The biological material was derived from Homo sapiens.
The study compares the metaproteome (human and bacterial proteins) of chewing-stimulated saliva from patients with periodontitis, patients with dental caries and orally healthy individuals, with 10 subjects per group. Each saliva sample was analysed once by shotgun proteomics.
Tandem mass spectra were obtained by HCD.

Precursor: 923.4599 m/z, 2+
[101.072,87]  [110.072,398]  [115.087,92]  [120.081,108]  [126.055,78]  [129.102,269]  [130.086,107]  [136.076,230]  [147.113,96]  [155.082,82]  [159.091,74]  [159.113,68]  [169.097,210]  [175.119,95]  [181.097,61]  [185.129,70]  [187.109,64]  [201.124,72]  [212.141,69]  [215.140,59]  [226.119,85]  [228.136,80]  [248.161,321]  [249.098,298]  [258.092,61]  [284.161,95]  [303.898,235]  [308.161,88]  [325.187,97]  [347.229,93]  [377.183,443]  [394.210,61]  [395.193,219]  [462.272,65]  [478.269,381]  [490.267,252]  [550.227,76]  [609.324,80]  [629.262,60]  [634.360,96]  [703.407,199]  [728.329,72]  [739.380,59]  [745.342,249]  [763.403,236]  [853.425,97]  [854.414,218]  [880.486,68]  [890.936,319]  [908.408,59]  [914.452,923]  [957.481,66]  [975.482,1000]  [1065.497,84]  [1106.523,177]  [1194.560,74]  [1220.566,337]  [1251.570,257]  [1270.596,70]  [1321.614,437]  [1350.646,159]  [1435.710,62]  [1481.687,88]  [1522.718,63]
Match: QPVSLTNMPDEGVMVTK - 0.99
Calculated mass: 1844.9012 Da | Bond coverage: 12 of 16 | Organism: Homo sapiens | Residues whose order the peaks leave open: Q1-P2, S4-L5, P9-D10, G12-V13
What each peak is:
[101.072,87](a1)  [110.072,398](?)  [115.087,92](?)  [120.081,108](?)  [126.055,78](?)  [129.102,269](y1-18)  [130.086,107](y1-17)  [136.076,230](?)  [147.113,96](y1)  [155.082,82](?)  [159.091,74](?)  [159.113,68](VS-28 internal)  [169.097,210](VS-18 internal)  [175.119,95](?)  [181.097,61](?)  [185.129,70](?)  [187.109,64](VS internal)  [201.124,72](SL internal)  [212.141,69](?)  [215.140,59](LT internal)  [226.119,85](b2)  [228.136,80](?)  [248.161,321](y2)  [249.098,298](?)  [258.092,61](?)  [284.161,95](PVS internal)  [303.898,235](?)  [308.161,88](b3-17)  [325.187,97](b3)  [347.229,93](y3)  [377.183,443](?)  [394.210,61](b4-18)  [395.193,219](b4-17)  [462.272,65](?)  [478.269,381](y4)  [490.267,252](?)  [550.227,76](?)  [609.324,80](b6-17)  [629.262,60](PDEGVM internal)  [634.360,96](y6)  [703.407,199](?)  [728.329,72](?)  [739.380,59](?)  [745.342,249](?)  [763.403,236](y7)  [853.425,97](b8-18)  [854.414,218](b8-17)  [880.486,68](?)  [890.936,319](?)  [908.408,59](?)  [914.452,923](p-18^2+)  [957.481,66](y9-18)  [975.482,1000](y9)  [1065.497,84](b10-18)  [1106.523,177](y10)  [1194.560,74](?)  [1220.566,337](y11)  [1251.570,257](b12-18)  [1270.596,70](?)  [1321.614,437](y12)  [1350.646,159](b13-18)  [1435.710,62](?)  [1481.687,88](b14-18)  [1522.718,63](?)